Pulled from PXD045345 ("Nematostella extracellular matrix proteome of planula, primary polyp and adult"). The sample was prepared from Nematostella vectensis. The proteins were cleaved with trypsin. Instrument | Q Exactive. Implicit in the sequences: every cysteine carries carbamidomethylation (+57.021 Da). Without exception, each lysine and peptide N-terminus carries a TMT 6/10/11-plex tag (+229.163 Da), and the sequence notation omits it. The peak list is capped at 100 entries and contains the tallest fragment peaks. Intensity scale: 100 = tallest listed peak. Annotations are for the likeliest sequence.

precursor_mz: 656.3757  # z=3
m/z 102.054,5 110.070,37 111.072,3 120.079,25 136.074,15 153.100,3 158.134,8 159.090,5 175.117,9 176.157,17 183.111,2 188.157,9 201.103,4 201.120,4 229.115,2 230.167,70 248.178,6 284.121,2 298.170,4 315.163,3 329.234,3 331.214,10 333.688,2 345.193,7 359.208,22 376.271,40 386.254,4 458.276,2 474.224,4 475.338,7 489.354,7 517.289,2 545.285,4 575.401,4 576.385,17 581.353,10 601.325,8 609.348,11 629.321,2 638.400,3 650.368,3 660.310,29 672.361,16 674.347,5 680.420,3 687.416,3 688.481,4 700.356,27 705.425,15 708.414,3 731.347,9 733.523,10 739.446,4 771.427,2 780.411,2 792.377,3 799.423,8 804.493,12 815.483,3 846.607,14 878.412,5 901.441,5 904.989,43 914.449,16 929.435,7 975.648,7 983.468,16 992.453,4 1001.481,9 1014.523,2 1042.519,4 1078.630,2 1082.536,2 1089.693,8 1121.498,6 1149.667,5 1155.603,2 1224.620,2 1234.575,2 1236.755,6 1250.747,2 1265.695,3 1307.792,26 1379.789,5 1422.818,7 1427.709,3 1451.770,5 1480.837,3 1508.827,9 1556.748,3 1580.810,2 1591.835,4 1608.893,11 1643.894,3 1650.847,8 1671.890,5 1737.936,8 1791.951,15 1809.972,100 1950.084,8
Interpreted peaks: whole tag at 230.167; y1 at 376.271; b3 at 660.310; y7 at 1307.792; immonium F at 120.079; b1 at 359.208; y3 at 846.607; y9 at 1608.893; y2 at 733.523; a1 at 331.214; b4 at 731.347; y5 at 1089.693; y4 at 975.648; y8 at 1422.818; b7 at 1121.498; y6 at 1236.755; immonium E at 102.054; immonium W at 159.090; b5 at 878.412; b2 at 545.285; b6 at 992.453; b9 at 1591.835; prec-H2O+++ at 650.368; a2 at 517.289; b8 at 1234.575
Peptide call: EWDAFNELKK
Certainty: near certain
Molecular formula: C83[13C]12H146N17[15N]3O24
Monoisotopic mass: 1966.1132 Da
Matched intensity: 35%
Backbone bonds with an ion: 9 of 9
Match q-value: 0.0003
Measured neutral mass: 1966.105 Da